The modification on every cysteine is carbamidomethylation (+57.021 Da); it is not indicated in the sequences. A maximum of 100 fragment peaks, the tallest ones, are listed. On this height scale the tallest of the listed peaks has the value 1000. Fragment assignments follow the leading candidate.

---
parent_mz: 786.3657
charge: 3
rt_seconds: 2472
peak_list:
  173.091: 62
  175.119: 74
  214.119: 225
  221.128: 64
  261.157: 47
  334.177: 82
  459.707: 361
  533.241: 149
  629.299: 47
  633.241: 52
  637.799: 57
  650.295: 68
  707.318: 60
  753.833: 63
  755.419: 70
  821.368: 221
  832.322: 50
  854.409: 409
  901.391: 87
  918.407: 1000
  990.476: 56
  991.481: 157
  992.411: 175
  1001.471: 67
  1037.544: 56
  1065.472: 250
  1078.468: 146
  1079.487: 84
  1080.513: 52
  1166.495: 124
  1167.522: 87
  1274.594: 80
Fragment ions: 918.407 [y8], 854.409 [b16++], 459.707 [y8++], 1065.472 [y9], 214.119 [b2], 821.368 [y7], 533.241 [y9++], 1078.468 [b10], 901.391 [y8-NH3], 1274.594 [b12-H2O], 650.295 [y5], 707.318 [y6], 637.799 [b12-H2O++], 633.241 [b6-NH3], 261.157 [y2]
Best candidate: VNTDGYKDQGITFPNGNM(ox)QNK (0.90)
Molecular formula: C99H153N29O36S | Calculated mass: 2356.0754 Da | Bond coverage: 8 of 20 | Protein match: Fatty acid synthase (100121447, A0A7M7GC03) | Position in protein: 277-297 | Order not shown by the fragments: V1-N2, T3-G10, I11-T12, N17-Q19, N20-K21

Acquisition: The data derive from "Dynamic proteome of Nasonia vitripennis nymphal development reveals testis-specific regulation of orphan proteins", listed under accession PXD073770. Source species: Nasonia vitripennis. Cleavage enzyme: trypsin. Instrument for these spectra: Q Exactive HF.